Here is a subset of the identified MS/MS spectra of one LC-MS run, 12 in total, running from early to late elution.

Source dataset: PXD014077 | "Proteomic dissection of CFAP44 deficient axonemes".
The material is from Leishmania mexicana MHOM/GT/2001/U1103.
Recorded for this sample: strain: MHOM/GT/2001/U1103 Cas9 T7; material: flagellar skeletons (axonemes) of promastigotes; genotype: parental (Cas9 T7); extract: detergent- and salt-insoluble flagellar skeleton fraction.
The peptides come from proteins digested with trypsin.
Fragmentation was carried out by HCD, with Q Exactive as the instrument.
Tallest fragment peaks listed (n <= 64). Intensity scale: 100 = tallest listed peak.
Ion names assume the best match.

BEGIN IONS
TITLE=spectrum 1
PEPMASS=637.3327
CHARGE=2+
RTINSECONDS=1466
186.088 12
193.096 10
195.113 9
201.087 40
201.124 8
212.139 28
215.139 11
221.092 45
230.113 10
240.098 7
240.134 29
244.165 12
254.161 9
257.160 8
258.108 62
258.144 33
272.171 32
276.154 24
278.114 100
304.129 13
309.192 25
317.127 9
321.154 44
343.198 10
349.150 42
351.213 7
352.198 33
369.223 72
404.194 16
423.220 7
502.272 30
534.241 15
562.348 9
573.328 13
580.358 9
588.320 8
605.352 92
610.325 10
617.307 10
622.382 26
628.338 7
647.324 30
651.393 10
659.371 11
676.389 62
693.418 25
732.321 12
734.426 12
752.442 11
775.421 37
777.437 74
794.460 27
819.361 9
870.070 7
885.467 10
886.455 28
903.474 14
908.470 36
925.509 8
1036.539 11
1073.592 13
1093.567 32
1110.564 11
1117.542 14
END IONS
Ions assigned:
mz,ion
272.171,y2
369.223,y3
622.382,y5
693.418,y6
794.460,y7
925.509,y8
1110.564,y11
221.092,b2
278.114,b3
349.150,b4
254.161,y2-H2O
351.213,y3-H2O
352.198,y3-NH3
605.352,y5-NH3
676.389,y6-NH3
777.437,y7-NH3
908.470,y8-NH3
1036.539,y10-NH3
1093.567,y11-NH3
193.096,a2
321.154,a4
186.088,int(GGA)
195.113,int(PP)
317.127,int(GGAM)
Peptide call: YGGAMTAPRPPR (highly likely, 90%)

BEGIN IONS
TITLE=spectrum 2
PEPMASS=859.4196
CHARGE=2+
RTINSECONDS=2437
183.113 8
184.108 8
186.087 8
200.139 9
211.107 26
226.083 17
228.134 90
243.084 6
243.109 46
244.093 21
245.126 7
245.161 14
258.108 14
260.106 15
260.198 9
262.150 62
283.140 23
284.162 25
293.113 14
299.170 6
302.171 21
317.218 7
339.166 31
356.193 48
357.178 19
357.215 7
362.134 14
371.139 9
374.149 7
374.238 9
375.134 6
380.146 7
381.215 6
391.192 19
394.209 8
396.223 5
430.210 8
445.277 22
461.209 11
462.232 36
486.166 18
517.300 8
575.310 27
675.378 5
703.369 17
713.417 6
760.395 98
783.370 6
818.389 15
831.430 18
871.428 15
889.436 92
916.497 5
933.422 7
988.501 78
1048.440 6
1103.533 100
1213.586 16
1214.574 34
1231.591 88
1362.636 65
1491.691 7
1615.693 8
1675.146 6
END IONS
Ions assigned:
mz,ion
262.150,y2
391.192,y3
462.232,y4
575.310,y5
703.369,y6
760.395,y7
889.436,y8
988.501,y9
1103.533,y10
1231.591,y11
1362.636,y12
228.134,b2
356.193,b3
245.126,y2-NH3
871.428,y8-H2O
1213.586,y11-H2O
1214.574,y11-NH3
211.107,b2-NH3
339.166,b3-NH3
200.139,a2
186.087,int(GQ)
243.109,int(NQ)
244.093,int(QD)
260.106,int(QM)
299.170,int(GQI)
374.149,int(NQM)
375.134,int(MQD)
Peptide call: INQMQDVEGQIAESR (highly likely, 90%)

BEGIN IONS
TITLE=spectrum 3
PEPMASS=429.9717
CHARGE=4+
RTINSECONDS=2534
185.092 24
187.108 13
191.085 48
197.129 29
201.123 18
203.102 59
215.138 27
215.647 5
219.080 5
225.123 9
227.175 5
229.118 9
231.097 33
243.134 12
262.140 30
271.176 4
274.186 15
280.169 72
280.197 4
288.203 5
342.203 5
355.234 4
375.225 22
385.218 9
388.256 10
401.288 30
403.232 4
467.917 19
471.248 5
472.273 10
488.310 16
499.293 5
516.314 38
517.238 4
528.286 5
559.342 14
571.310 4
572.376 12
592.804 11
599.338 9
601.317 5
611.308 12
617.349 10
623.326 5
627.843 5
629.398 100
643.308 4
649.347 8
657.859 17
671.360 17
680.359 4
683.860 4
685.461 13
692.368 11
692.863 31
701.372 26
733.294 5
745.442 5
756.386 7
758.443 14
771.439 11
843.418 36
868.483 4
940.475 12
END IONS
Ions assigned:
mz,ion
274.186,y2
215.647,y3++
280.169,y4++
472.273,y7++
601.317,y9++
657.859,y10++
701.372,y11++
467.917,y11+++
219.080,b2
528.286,y8-NH3++
592.804,y9-NH3++
649.347,y10-NH3++
692.368,y11-H2O++
692.863,y11-NH3++
191.085,a2
385.218,int(LRD)
Peptide call: SMPSLEELRDERVR (almost certain, 99%)
Probably co-isolated: TELDIIR, charge 2, m/z 430.25; its peaks: b2 231.097, y2 288.203, y3 401.288, y4 516.314, y5 629.398, y6 758.443

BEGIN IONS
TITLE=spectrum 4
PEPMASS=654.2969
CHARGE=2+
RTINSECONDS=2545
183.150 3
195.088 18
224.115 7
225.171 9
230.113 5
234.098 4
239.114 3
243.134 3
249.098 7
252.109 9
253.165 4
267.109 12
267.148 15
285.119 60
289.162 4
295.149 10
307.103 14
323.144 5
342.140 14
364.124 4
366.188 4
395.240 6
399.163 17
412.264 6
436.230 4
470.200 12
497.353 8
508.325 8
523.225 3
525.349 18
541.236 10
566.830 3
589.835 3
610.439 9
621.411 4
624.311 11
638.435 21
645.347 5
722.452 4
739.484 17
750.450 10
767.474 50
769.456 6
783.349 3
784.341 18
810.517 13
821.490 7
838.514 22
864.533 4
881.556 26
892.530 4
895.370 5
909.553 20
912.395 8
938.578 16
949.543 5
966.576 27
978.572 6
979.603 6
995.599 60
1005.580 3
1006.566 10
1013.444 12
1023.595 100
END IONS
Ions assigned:
mz,ion
289.162,y3
436.230,y4
624.311,y6
784.341,y7
912.395,y8
1013.444,y9
895.370,y8-NH3
267.148,a2
Peptide call: FFTQC[+57.0215]STFGGR (highly likely, 90%)
Probably co-isolated: RIAALLEAAGGHE, charge 2, m/z 654.36; its peaks: y2 285.119, y3 342.140, y4 399.163, b4 412.264, y5 470.200, b5 525.349, y6 541.236, b6 638.435, b7 767.474, b8 838.514, b9 909.553, b10 966.576, b11 1023.595

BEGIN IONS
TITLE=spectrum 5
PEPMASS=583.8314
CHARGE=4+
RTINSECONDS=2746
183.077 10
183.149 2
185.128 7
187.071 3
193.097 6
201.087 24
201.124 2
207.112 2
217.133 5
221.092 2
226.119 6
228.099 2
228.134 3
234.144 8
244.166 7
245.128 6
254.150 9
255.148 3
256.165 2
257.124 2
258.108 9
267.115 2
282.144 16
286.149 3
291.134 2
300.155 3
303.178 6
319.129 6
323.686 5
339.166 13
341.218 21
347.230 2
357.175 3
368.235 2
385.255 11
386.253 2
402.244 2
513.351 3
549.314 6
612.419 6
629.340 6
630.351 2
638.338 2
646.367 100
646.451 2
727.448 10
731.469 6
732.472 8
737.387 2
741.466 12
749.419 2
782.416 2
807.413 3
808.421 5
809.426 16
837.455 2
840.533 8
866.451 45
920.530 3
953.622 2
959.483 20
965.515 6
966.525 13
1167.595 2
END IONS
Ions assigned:
mz,ion
385.255,y3
513.351,y4
612.419,y5
727.448,y6
840.533,y7
953.622,y8
185.128,b2
256.165,b3
368.235,y3-NH3
965.515,b18-H2O++
Peptide call: LAAIEDRHTEGSVLIDVKPLR (highly likely, 90%)

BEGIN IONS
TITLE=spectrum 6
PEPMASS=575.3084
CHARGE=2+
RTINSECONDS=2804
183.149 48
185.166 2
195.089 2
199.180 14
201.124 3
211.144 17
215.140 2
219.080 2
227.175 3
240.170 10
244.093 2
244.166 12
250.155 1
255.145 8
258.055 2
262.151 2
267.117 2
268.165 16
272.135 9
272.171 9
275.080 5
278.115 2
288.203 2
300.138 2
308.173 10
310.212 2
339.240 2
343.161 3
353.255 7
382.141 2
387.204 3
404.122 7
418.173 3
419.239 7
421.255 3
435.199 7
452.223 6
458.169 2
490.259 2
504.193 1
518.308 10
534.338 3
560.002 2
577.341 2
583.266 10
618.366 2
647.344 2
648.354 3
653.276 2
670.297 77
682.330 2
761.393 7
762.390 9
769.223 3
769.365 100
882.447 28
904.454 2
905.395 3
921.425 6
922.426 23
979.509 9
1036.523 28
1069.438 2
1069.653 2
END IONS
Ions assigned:
mz,ion
452.223,y3
583.266,y4
670.297,y5
769.365,y6
882.447,y7
979.509,y8
490.259,y8++
1036.523,y9
268.165,b3
272.135,y2-NH3
435.199,y3-NH3
653.276,y5-NH3
250.155,b3-H2O
240.170,a3
183.149,int(PI-CO)
211.144,int(PI)
219.080,int(SM)
278.115,int(YN)
310.212,int(PIV)
382.141,int(SMY)
Peptide call: IGPIVSMYNR (almost certain, 99%)

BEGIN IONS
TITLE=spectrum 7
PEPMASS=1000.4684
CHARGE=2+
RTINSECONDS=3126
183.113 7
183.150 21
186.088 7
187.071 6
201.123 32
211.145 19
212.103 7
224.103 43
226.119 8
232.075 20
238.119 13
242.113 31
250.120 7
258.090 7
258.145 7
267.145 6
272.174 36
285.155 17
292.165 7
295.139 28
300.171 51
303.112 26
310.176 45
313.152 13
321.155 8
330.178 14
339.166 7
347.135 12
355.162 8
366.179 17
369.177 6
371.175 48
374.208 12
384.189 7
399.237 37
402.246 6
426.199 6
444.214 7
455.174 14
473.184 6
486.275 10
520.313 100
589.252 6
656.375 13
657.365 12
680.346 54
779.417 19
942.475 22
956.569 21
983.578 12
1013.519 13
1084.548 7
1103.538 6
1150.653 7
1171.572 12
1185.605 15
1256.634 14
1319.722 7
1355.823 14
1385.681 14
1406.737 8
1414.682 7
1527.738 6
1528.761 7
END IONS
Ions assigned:
mz,ion
310.176,y2
520.313,y4
680.346,y5
779.417,y6
942.475,y7
1013.519,y8
1084.548,y9
1185.605,y10
1256.634,y11
1385.681,y12
1527.738,y14
242.113,b3
313.152,b4
473.184,b5
292.165,y2-H2O
224.103,b3-H2O
295.139,b4-H2O
455.174,b5-H2O
285.155,a4
183.150,int(PL-CO)
211.145,int(PL)
232.075,int(AC[+57.0215])
258.090,int(C[+57.0215]P)
303.112,int(AC[+57.0215]A)
371.175,int(C[+57.0215]PL)
374.208,int(PLY)
Peptide call: GPSAC[+57.0215]AAEATAAYVC[+57.0215]PLYK (almost certain, 99%)

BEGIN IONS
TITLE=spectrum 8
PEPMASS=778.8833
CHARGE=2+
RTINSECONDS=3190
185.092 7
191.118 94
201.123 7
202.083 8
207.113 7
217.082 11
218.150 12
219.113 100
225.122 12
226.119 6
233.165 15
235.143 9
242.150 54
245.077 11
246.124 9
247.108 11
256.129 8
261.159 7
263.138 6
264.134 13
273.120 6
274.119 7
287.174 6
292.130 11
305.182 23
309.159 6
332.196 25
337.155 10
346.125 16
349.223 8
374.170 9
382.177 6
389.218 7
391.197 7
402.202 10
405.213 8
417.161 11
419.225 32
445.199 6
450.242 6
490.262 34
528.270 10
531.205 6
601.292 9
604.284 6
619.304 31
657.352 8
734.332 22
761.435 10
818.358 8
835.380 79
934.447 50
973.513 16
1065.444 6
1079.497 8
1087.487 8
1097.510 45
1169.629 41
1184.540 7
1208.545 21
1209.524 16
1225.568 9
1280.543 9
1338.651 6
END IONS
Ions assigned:
mz,ion
218.150,y2
305.182,y3
419.225,y4
490.262,y5
619.304,y6
734.332,y7
835.380,y8
934.447,y9
1097.510,y10
1225.568,y11
1338.651,y12
219.113,b2
332.196,b3
201.123,y2-NH3
287.174,y3-H2O
402.202,y4-NH3
601.292,y6-H2O
818.358,y8-NH3
1079.497,y10-H2O
1208.545,y11-NH3
604.284,y11-H2O++
191.118,a2
202.083,int(NS)
217.082,int(TD)
233.165,int(FL-CO)
235.143,int(YV-CO)
242.150,int(LQ)
245.077,int(DE)
261.159,int(FL)
263.138,int(YV)
264.134,int(QY-CO)
273.120,int(ANS)
292.130,int(QY)
346.125,int(TDE)
389.218,int(FLQ)
391.197,int(QYV)
405.213,int(LQY)
417.161,int(TDEA)
Peptide call: AFLQYVTDEANSAK (almost certain, 99%)

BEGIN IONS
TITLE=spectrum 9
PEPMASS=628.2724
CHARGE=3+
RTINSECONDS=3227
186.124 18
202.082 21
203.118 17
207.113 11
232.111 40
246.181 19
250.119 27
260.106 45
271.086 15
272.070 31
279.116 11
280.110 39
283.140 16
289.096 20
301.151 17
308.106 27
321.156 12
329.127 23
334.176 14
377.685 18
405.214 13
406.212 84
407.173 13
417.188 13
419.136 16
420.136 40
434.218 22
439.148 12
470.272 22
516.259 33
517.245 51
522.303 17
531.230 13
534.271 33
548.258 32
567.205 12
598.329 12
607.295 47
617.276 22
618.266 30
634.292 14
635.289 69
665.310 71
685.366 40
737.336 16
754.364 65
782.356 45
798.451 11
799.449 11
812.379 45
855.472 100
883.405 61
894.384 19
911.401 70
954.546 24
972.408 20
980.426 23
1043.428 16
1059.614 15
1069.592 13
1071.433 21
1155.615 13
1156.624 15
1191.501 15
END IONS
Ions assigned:
mz,ion
246.181,y2
406.212,y3
534.271,y4
665.310,y5
812.379,y6
972.408,y7
434.218,b3
548.258,b4
635.289,b5
782.356,b6
911.401,b7
1071.433,b8
516.259,y4-H2O
517.245,y4-NH3
260.106,b2-H2O
417.188,b3-NH3
531.230,b4-NH3
617.276,b5-H2O
618.266,b5-NH3
250.119,a2
607.295,a5
754.364,a6
883.405,a7
202.082,int(NS)
279.116,int(FM)
280.110,int(C[+57.0215]F-CO)
289.096,int(QC[+57.0215])
308.106,int(C[+57.0215]F)
407.173,int(FMQ)
420.136,int(MQC[+57.0215])
439.148,int(C[+57.0215]FM)
567.205,int(C[+57.0215]FMQ)
Peptide call: NYRNSFEC[+57.0215]FMQC[+57.0215]VK (almost certain, 99%)
Probably co-isolated: VSNVGLYALYR, charge 2, m/z 627.85; its peaks: b3 301.151, y4 522.303, y5 685.366, y6 798.451, y7 855.472, y8 954.546, y10 1155.615

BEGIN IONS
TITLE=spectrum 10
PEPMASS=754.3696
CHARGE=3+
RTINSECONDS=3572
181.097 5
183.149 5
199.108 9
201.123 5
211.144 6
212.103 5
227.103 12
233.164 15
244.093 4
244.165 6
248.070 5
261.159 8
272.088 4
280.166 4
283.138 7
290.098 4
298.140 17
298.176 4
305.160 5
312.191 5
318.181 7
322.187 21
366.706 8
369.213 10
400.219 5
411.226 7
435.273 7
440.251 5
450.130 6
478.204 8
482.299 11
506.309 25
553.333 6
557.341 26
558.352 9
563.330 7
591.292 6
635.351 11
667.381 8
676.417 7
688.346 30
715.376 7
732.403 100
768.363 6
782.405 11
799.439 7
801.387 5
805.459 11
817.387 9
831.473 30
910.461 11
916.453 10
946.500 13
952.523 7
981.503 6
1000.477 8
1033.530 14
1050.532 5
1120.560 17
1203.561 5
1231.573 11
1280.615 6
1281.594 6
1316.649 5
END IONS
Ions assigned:
mz,ion
322.187,y2
435.273,y3
506.309,y4
635.351,y5
318.181,y5++
732.403,y6
366.706,y6++
831.473,y7
946.500,y8
1033.530,y9
1120.560,y10
211.144,b2
312.191,b3
482.299,b5
553.333,b6
667.381,b7
782.405,b8
910.461,b9
981.503,b10
305.160,y2-NH3
715.376,y6-NH3
183.149,a2
181.097,int(PT-H2O)
199.108,int(PT)
201.123,int(TV)
227.103,int(PE)
233.164,int(LF-CO)
244.093,int(DQ)
248.070,int(C[+57.0215]S)
261.159,int(LF)
272.088,int(SSD-H2O)
280.166,int(PTV-H2O)
290.098,int(SSD)
298.140,int(PEA)
298.176,int(PTV)
369.213,int(PTVA)
411.226,int(PEAL)
440.251,int(PTVAA)
450.130,int(C[+57.0215]SSD)
Peptide call: LPTVAANDQAC[+57.0215]SSDVPEALFR (almost certain, 99%)
Probably co-isolated: LAHIQLEFC[+57.0215]VETFDPNAKK, charge 3, m/z 754.05; its peaks: y5 557.341, b5 563.330, b6 676.417, b7 805.459, b8 952.523

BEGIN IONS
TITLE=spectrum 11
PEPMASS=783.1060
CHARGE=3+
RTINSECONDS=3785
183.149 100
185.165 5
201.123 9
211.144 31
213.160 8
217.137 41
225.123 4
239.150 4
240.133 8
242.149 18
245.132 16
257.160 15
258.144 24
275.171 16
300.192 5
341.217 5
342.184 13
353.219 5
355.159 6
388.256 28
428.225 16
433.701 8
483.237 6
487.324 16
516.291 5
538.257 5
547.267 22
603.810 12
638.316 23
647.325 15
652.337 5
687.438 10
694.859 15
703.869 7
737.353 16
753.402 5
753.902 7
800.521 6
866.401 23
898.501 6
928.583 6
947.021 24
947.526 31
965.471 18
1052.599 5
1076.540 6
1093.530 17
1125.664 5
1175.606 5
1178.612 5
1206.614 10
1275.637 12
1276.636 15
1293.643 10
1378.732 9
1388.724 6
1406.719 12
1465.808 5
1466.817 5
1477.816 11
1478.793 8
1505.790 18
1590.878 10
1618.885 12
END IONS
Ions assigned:
mz,ion
275.171,y2
388.256,y3
487.324,y4
687.438,y6
800.521,y7
928.583,y8
1465.808,y13
898.501,y16++
947.021,y17++
245.132,b2
342.184,b3
257.160,y2-H2O
258.144,y2-NH3
217.137,a2
300.192,int(SIV)
341.217,int(VQL)
428.225,int(PSSR)
947.526,y17++ 13C
1466.817,y13 13C
Peptide call: LMPLPSSRPPDEVQLSIVLQK (almost certain, 99%)

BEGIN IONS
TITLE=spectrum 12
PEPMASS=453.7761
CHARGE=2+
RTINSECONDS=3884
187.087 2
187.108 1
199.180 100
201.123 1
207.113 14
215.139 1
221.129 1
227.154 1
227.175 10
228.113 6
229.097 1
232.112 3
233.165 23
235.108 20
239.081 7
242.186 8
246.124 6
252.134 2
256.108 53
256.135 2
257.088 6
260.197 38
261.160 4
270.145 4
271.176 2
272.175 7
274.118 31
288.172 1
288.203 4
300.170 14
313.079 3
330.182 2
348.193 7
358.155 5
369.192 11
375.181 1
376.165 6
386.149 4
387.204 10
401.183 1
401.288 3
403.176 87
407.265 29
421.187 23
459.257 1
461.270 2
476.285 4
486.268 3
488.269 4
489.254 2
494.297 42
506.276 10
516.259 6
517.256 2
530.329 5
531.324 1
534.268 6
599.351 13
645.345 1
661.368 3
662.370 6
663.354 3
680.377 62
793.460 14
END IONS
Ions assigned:
mz,ion
260.197,y2
407.265,y3
494.297,y4
680.377,y5
793.460,y6
227.175,b2
242.186,y2-H2O
476.285,y4-H2O
662.370,y5-H2O
663.354,y5-NH3
199.180,a2
207.113,int(SF-CO)
233.165,int(FI-CO)
235.108,int(SF)
246.124,int(WS-CO)
256.108,int(WS-H2O)
261.160,int(FI)
272.175,int(IW-CO)
274.118,int(WS)
300.170,int(IW)
330.182,int(SFI-H2O)
348.193,int(SFI)
369.192,int(IWS-H2O)
387.204,int(IWS)
403.176,int(WSF-H2O)
421.187,int(WSF)
534.268,int(IWSF)
Peptide call: IIWSFIK (almost certain, 99%)